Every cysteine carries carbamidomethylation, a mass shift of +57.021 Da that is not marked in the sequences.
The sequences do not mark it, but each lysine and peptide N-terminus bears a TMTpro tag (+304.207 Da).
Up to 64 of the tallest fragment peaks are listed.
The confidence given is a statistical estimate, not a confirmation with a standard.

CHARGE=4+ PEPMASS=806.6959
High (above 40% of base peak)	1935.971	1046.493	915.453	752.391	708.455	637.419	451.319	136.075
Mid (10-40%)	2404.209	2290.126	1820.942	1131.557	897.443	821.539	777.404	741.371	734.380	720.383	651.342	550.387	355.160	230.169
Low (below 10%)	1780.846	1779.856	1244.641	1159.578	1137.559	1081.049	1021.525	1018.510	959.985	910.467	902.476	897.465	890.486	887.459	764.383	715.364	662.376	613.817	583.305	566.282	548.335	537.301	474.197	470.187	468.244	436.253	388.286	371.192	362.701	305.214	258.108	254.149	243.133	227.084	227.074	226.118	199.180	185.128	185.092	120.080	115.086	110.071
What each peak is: {"y1 +K": 451.319, "y2 +V": 550.387, "y3 +S": 637.419, "y4 +A": 708.455, "y5 +I": 821.539, "b1 +M": 436.253, "b2 +T": 537.301, "b3 +N": 651.342, "b4 +T": 752.391, "b5 +Y": 915.453, "b6 +M": 1046.493, "b7 +L": 1159.578, "b11": 1820.942, "b12 +D": 1935.971, "b14++ +PQ": 1081.049, "b15 +E": 2290.126, "b4-H2O": 734.380, "b5-H2O": 897.443, "b12-NH3++": 959.985, "a5": 887.459, "internal IA": 185.128, "internal PQ": 226.118, "internal EI": 243.133, "internal QE": 258.108, "internal PQE": 355.160, "internal QEI": 371.192, "internal PQEI": 468.244, "internal DPQE": 470.187, "internal DK": 548.335, "internal GGDK": 662.376, "internal GDKD": 720.383, "imm. Y": 136.075, "intact tag": 305.214}
Putative peptide: MTNTYMLGGDKDPQEIIASVK
Match probability: 99%
Modifications: only the fixed ones
Monoisotopic mass: 3222.7450 Da
Precursor mass error: +2.9 ppm
Share of listed intensity explained: 79%
Bonds covered: 16 of 20
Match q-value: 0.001
Neutral mass: 3222.754 Da
Residues the ladder does not order: G8-K11, P13-Q14

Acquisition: Proteolytic enzyme: trypsin. Instrument used: Orbitrap Exploris 480. The software merged each recognised isotope cluster into one peak at charge 1.